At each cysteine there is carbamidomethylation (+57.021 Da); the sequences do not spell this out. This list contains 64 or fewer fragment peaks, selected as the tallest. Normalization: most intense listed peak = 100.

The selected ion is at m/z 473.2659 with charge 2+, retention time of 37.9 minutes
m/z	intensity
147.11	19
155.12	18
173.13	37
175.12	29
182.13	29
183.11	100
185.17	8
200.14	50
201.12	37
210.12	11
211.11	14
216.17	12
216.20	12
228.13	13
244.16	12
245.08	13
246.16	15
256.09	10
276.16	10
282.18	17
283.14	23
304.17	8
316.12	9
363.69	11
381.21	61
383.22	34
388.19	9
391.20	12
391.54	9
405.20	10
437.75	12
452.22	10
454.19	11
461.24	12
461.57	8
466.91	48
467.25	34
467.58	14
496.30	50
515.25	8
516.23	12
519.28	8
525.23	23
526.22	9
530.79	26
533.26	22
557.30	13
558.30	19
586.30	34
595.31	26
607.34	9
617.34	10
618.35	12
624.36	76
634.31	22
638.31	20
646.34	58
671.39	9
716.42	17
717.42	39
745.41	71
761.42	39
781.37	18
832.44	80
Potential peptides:
1. LSVLQEEK (0.80)
2. ISVLQEEK (0.15)
I/L variants: identical fragment masses.
Neutral mass: 944.517 Da
Fragment matches (first sequence): y1 (147.11), a2 (173.13), b2-H2O (183.11), b2 (201.12), y2 (276.16), b3-H2O (282.18), y3 (405.20), y4-H2O (515.25), y4-NH3 (516.23), y4 (533.26), y5 (646.34), y6 (745.41), y7 (832.44)

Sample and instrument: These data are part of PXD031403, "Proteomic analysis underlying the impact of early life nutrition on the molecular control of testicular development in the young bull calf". Species: Bos taurus. Sample details: material: testes parenchyma. The protease used was trypsin. MS2 spectra: HCD, acquired on Q Exactive.